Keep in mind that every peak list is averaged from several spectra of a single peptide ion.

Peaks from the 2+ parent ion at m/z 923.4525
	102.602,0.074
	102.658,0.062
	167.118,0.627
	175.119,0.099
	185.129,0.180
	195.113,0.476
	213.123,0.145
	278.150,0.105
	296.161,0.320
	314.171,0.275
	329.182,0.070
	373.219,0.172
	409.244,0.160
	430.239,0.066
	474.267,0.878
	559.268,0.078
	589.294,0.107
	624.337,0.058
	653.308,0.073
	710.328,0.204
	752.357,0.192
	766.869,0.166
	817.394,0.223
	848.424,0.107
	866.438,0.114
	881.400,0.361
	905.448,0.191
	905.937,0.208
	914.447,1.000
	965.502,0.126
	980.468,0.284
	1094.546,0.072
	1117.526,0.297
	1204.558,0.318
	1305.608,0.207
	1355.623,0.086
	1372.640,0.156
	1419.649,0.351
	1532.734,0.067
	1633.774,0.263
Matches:
#1 [Acetyl]-GITINTSHVEYDTPTR - firm, 99%
Modifications: acetylation on the N-terminus; Molecular formula: C79H124N22O29; Calculated mass: 1844.8905 Da; Intensity explained: 85%; Backbone bonds with an ion: 13 of 15
Explained peaks: y1 = 175.119 | a2 = 185.129 | b2-H2O = 195.113 | b2 = 213.123 | b3-H2O = 296.161 | b3 = 314.171 | int TIN = 329.182 | y3 = 373.219 | b4-H2O = 409.244 | y4 = 474.267 | y9²⁺ = 559.268 | y5 = 589.294 | b6-H2O = 624.337 | y11²⁺ = 653.308 | y12²⁺ = 710.328 | y6 = 752.357 | y13²⁺ = 766.869 | y14²⁺ = 817.394 | b8-H2O = 848.424 | b8 = 866.438 | y7 = 881.400 | p-H2O²⁺ = 914.447 | b9 = 965.502 | y8 = 980.468 | b10 = 1094.546 | y9 = 1117.526 | y10 = 1204.558 | y11 = 1305.608 | b12-NH3 = 1355.623 | b12 = 1372.640 | y12 = 1419.649 | y13 = 1532.734 | y14 = 1633.774

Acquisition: The biological material was derived from Escherichia coli. Fragmentation: HCD.